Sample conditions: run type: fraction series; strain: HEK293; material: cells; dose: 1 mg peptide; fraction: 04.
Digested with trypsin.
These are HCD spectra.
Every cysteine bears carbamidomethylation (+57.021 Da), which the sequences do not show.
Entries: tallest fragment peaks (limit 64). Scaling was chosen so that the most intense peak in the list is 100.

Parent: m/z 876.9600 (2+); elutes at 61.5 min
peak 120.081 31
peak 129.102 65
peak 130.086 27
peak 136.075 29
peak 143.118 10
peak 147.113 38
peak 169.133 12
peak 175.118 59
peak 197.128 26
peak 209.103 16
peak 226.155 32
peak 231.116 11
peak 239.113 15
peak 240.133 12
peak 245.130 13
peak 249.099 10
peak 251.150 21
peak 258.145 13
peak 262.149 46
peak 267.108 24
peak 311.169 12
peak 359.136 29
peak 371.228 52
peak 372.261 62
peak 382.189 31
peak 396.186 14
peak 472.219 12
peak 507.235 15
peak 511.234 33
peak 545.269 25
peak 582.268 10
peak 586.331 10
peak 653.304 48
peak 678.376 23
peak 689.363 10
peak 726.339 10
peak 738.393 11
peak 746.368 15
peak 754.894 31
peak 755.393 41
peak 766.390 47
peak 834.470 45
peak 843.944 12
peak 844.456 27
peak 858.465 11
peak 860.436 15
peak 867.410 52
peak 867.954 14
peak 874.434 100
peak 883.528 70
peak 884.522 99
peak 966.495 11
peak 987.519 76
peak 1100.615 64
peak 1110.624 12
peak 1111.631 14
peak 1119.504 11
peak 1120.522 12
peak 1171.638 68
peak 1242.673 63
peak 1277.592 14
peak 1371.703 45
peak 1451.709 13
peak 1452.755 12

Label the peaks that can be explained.
175.118 = y1 +R; 262.149 = y2 +S; 689.363 = y6; 874.434 = y8 +GQ; 987.519 = y9 +L; 1100.615 = y10 +L; 1171.638 = y11 +A; 586.331 = y11++; 1242.673 = y12 +A; 1371.703 = y13 +Q[+0.9840]; 754.894 = y14++ +H; 245.130 = b2 +LM; 382.189 = b3 +H; 511.234 = b4 +Q[+0.9840]; 582.268 = b5 +A; 653.304 = b6 +A; 766.390 = b7 +L; 746.368 = y14-NH3++; 738.393 = a7; 867.954 = prec-H2O++; 239.113 = int HQ[+0.9840]-CO; 267.108 = int HQ[+0.9840]; 755.393 = y14++ 13C

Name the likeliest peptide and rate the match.
1. LMHQ[+0.9840]AALLGQALQDSR (very likely, 90%)